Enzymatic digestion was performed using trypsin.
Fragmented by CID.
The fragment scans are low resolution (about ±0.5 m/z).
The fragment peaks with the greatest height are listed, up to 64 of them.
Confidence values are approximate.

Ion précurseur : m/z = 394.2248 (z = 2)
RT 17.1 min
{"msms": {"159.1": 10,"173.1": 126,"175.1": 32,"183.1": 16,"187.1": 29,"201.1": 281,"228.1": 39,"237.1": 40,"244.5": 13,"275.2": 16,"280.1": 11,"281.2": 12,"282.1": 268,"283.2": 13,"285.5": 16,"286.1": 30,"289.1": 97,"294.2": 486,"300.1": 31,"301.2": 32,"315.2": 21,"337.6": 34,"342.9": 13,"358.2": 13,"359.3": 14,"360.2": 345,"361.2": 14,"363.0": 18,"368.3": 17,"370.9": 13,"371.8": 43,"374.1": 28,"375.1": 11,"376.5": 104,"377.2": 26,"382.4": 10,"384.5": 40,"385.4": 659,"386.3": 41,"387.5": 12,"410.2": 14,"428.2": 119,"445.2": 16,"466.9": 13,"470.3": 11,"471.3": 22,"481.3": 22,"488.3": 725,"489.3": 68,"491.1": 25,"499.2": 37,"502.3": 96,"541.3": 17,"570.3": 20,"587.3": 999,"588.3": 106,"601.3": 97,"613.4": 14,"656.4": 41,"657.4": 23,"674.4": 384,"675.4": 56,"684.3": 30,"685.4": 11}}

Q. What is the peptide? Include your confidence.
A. ISVQANR, secure

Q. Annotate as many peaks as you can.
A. a(2) 173.1; y(1) 175.1; b(2) 201.1; b(3)-H2O 282.1; y(2) 289.1; y(5)++ 294.2; b(3) 300.1; y(6)++ 337.6; y(3) 360.2; y(3) iso1 361.2; precursor-H2O++ 385.4; b(4) 428.2; b(5)-H2O 481.3; y(4) 488.3; y(4) iso1 489.3; b(5) 499.2; y(5)-NH3 570.3; y(5) 587.3; y(5) iso1 588.3; y(6)-H2O 656.4; y(6)-H2O iso1 657.4; y(6) 674.4; y(6) iso1 675.4

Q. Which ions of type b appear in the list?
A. b2, b3, b4 and b5.

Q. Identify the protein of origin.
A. Glutamine--fructose-6-phosphate aminotransferase [isomerizing] (SAMN02745229_01446, A0A1M5YFY5, Butyrivibrio fibrisolvens), residues 452 to 458.

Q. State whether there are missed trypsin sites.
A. There are none.

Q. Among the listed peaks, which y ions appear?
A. y1, y2, y3, y4, y5 and y6.